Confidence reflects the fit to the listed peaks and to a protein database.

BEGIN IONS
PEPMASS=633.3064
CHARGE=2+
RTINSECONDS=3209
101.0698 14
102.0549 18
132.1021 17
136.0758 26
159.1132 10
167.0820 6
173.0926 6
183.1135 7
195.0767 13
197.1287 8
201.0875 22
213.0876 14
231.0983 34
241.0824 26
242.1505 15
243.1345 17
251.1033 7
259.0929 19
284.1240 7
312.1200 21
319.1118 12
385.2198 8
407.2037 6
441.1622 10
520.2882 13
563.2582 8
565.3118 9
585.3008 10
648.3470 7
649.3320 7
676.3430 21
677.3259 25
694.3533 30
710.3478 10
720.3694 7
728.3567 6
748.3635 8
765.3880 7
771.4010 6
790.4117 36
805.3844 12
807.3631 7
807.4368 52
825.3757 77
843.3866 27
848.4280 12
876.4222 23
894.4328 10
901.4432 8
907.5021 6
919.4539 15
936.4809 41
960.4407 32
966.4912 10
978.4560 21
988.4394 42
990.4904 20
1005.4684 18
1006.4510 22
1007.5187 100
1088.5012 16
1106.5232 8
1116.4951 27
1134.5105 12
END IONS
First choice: EEAELRDYQL - 0.99
Modified residues: none
Chemical formula: C54H84N14O21
Calculated mass: 1264.5935 Da
Mass error: +3.7 ppm
Intensity explained: 72%
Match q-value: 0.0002
Protein match: DENN domain-containing protein 5B (DENND5B, Q6ZUT9)
Taxon: Homo sapiens
Residues whose order the peaks leave open: none
Assignments: 132.10 (y1), 694.35 (y5), 807.44 (y6), 936.48 (y7), 1007.52 (y8), 259.09 (b2), 728.36 (b6), 843.39 (b7), 1006.45 (b8), 1134.51 (b9), 242.15 (y2-H2O), 243.13 (y2-NH3), 676.34 (y5-H2O), 677.33 (y5-NH3), 790.41 (y6-NH3), 919.45 (y7-NH3), 990.49 (y8-NH3), 241.08 (b2-H2O), 312.12 (b3-H2O), 441.16 (b4-H2O), 710.35 (b6-H2O), 825.38 (b7-H2O), 988.44 (b8-H2O), 1116.50 (b9-H2O), 102.05 (a1), 231.10 (a2), 978.46 (a8), 173.09 (int. EA-CO), 201.09 (int. EA), 385.22 (int. LRD), 563.26 (int. RDYQ), 101.07 (immonium Q), 136.08 (immonium Y)

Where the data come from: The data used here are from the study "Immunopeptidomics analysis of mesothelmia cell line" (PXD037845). Organism(s): Homo sapiens. Keep in mind that nobody digested this sample with a protease before measuring it. Source instrument: Orbitrap Fusion.